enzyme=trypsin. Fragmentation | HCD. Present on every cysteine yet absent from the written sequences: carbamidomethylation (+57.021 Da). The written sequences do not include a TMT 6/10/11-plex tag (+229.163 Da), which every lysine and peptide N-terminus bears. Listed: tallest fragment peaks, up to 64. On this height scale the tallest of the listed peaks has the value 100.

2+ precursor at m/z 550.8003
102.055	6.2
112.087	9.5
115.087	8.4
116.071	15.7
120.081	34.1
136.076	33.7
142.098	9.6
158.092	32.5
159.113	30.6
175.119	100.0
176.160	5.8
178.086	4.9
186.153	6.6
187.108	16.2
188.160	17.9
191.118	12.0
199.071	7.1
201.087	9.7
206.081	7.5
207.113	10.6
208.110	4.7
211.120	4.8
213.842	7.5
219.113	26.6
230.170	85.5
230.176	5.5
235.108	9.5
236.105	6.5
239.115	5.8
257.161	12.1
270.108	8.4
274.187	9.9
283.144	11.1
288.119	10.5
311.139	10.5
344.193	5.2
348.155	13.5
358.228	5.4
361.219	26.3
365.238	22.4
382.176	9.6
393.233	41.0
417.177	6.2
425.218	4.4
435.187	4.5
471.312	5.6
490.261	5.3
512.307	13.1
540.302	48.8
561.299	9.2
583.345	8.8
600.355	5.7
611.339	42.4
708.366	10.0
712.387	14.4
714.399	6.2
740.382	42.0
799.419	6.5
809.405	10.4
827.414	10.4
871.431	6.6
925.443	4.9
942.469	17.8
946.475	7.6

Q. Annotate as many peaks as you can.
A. y1+ +R 175.12 | y2+ +V 274.19 | y3+ +S 361.22 | y4+ +E 490.26 | y5+ +A 561.30 | y6+ +F 708.37 | b1+ +Y 393.23 | b2+ +F 540.30 | b3+ +A 611.34 | b4+ +E 740.38 | b5+ +S 827.41 | y1-NH3+ 158.09 | y2-NH3+ 257.16 | y3-NH3+ 344.19 | b5-H2O+ 809.41 | a1+ 365.24 | a2+ 512.31 | a3+ 583.35 | a4+ 712.39 | a5+ 799.42 | internal SV-CO 159.11 | internal SV 187.11 | internal FA-CO 191.12 | internal AE 201.09 | internal FA 219.11 | internal AES-H2O 270.11 | internal AES 288.12 | internal FAE 348.16 | internal FAES 435.19 | imm E 102.06 | imm R-NH3 112.09 | imm F 120.08 | imm Y 136.08 | whole tag 230.17

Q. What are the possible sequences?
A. YFAESVR (99%)